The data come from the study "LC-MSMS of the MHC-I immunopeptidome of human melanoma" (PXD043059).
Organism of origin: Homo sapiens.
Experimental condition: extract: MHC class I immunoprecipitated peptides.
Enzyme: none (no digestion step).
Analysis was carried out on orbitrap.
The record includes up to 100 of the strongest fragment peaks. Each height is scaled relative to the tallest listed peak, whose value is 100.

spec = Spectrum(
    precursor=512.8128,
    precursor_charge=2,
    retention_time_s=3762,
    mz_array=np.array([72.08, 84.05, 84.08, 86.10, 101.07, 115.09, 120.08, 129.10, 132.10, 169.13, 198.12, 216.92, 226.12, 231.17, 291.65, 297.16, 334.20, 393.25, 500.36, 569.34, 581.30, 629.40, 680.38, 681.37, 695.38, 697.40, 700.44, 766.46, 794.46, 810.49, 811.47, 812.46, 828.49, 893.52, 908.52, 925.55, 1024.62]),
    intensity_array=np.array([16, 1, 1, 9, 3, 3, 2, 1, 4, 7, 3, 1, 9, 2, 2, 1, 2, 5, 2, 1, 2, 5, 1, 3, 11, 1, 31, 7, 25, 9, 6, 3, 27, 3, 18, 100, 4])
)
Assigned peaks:
132.10,y1 +L
231.17,y2 +V
500.36,y4 +RI
629.40,y5 +E
700.44,y6 +A
828.49,y7 +Q
925.55,y8 +P
681.37,b6
794.46,b7 +I
893.52,b8 +V
810.49,y7-H2O
811.47,y7-NH3
908.52,y8-NH3
169.13,a2
766.46,a7
1024.62,parent
198.12,int(PQ-CO)
226.12,int(PQ)
297.16,int(PQA)
72.08,imm(V)
84.05,imm(E-H2O)
86.10,imm(L/I)
101.07,imm(Q)
Sequence: VPQAERIVL
Certainty: 99%
Chemical formula: C46H81N13O13
Monoisotopic mass: 1023.6077 Da
Precursor error: +3.3 ppm
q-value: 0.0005
Neutral mass: 1023.611 Da
Stretches of unproven order: none